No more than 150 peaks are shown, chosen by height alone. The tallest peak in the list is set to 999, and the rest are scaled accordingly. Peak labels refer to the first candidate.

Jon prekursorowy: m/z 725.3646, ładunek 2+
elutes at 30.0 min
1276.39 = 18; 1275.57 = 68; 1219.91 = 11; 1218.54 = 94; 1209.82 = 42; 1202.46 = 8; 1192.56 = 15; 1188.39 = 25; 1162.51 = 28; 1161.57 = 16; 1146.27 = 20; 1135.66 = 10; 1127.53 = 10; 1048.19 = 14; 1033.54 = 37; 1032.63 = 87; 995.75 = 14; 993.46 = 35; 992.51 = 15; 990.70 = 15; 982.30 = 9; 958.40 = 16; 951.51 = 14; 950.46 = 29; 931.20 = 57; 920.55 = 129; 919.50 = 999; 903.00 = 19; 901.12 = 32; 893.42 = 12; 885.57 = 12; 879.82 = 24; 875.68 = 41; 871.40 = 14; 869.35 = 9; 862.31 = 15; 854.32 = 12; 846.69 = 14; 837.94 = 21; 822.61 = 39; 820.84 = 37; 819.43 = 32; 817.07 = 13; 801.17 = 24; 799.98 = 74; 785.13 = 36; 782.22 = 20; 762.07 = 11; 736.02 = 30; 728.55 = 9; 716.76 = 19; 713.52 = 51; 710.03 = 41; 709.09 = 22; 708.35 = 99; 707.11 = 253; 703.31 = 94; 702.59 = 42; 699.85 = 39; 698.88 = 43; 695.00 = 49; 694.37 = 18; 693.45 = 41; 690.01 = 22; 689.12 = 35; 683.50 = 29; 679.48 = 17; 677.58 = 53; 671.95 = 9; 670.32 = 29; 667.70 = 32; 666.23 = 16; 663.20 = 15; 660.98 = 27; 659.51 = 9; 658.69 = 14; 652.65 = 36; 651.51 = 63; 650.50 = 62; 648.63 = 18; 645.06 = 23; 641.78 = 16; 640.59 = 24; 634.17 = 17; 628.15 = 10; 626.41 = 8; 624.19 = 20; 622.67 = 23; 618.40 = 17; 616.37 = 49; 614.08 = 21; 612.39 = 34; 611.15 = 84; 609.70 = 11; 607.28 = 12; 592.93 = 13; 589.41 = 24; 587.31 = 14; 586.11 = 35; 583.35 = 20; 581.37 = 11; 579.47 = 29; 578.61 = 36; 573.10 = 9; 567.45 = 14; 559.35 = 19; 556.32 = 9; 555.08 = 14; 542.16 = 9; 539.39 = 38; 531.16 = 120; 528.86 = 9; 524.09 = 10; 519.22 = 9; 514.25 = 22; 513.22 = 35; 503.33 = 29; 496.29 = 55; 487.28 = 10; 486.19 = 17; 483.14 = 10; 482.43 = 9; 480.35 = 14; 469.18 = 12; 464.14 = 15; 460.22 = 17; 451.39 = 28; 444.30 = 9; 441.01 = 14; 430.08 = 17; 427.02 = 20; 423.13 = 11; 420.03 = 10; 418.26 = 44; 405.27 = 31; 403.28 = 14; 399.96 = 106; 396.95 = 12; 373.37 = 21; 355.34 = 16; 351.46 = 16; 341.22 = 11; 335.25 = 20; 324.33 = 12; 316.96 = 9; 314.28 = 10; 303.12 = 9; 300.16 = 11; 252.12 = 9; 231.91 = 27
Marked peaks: 919.50 (y8); 920.55 (y8 isotope); 531.16 (b5); 399.96 (b4-H2O); 1218.54 (y11); 703.31 (y6-H2O); 1032.63 (y9); 1275.57 (b12); 650.50 (y5); 418.26 (b4); 1033.54 (y9 isotope); 513.22 (b5-H2O); 503.33 (a5); 1162.51 (b11); 231.91 (b2); 1276.39 (b12 isotope)
Call: AC[+57.0215]GEIPTAAQYLR (prob. 0.99)
Modified residues: carbamidomethylation on C2
Formula: C62H100N18O20S
Theoretical neutral mass: 1448.7082 Da
Precursor error: +4.4 ppm
Explained intensity: 38%
Cleavages seen: 6 of 12
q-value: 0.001
Residues the ladder does not order: A1-C2, G3-E4, P6-A8, A9-Y11

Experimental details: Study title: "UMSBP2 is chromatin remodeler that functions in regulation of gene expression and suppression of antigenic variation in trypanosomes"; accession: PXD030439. The sample originates from Trypanosoma brucei. Experimental condition: material: cell lysate; treatment: affinity pull-down with TbUMSBP2 bait; extract: high-salt eluate, SDS-PAGE gel band, tryptic digest. Enzymatic digestion was performed using trypsin. Fragment spectra were generated by CID and measured on LTQ Orbitrap. MS2 resolution: low (0.5 m/z tolerance).